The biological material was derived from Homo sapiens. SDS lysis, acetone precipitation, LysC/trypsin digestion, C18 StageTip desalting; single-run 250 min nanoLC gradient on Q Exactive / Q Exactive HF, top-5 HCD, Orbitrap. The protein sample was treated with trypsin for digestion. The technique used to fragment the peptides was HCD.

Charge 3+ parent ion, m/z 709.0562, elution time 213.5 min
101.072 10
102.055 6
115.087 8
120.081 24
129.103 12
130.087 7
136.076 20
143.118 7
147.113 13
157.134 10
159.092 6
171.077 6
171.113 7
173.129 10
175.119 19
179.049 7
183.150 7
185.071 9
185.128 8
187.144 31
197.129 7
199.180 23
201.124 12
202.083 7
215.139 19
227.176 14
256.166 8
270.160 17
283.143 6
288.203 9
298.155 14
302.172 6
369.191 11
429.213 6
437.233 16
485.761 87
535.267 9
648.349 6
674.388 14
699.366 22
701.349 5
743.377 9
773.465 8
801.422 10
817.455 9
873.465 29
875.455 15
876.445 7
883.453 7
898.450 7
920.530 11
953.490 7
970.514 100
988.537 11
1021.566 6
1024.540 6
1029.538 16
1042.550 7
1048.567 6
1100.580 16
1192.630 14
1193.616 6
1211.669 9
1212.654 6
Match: TLSLSGNQLGALPPQLC(cam)SLR, 99%
Monoisotopic mass: 2124.1361 Da
Precursor error: +5.0 ppm
From protein: Leucine-rich repeat-containing protein 57 (LRRC57, Q8N9N7)
Protein positions: 112-131
Taxon: Homo sapiens
Precursor neutral mass: 2124.147 Da
Residues the ladder does not order: T1-L2, L4-L9, G10-A11, P14-Q15, C17-S18
Peak identities:
ion	m/z
imm Q	101.07
int. LG-28	143.12
int. AL-28	157.13
int. LG	171.11
int. LS-28	173.13
y1	175.12
int. AL	185.13
a2	187.14
b2-18	197.13
int. LS	201.12
b2	215.14
y2	288.20
b3	302.17
y7(2+)	437.23
y8(2+)	485.76
y4	535.27
y5	648.35
y7	873.47
y8	970.51
b11-18	1024.54
b11	1042.55
y11	1211.67